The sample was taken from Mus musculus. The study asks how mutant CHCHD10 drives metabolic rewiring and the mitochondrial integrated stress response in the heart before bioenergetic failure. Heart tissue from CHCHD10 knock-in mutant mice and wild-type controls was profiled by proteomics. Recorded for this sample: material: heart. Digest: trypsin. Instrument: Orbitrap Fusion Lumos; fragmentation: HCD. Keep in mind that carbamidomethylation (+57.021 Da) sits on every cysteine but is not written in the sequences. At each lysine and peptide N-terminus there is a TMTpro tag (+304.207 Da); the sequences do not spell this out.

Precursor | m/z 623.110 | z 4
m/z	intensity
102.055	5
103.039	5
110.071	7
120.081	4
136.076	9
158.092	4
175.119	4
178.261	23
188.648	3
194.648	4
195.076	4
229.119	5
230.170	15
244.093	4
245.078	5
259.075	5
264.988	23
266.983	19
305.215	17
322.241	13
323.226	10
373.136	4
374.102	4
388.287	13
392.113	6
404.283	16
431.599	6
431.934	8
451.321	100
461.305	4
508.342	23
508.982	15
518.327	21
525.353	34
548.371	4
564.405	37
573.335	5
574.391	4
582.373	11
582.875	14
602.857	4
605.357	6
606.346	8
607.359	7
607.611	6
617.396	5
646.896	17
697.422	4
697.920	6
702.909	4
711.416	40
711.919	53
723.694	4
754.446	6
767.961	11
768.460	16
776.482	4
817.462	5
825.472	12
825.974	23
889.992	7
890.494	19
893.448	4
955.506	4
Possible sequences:
  VNVKNEEIDEM(+15.99)IK 99%
Modified residues: oxidation on M11; Molecular formula: C90[13C]21H188N20[15N]6O34S; Monoisotopic mass: 2488.4029 Da; Matched intensity: 61%; Bonds covered: 12 of 12; Organism: Mus musculus
Explained peaks: y1 451.321, b7++ iso1 711.919, b7++ 711.416, y2 564.405, b4++ 525.353, b9++ iso1 825.974, b2 518.327, b6++ 646.896, intact tag 305.215, b8++ iso1 768.460, b1 404.283, b5++ iso1 582.875, b9++ 825.472, b8++ 767.961, b5++ 582.373, b10++ 889.992, DEM(+15.99) internal 392.113, b3 617.396, immonium E 102.055, ID internal 229.119, DE internal 245.078, y4-CH4SO 776.482, NE internal 244.093, DEM(+15.99)-H2O internal 374.102, b7-NH3++ 702.909, y5 955.506, NEE internal 373.136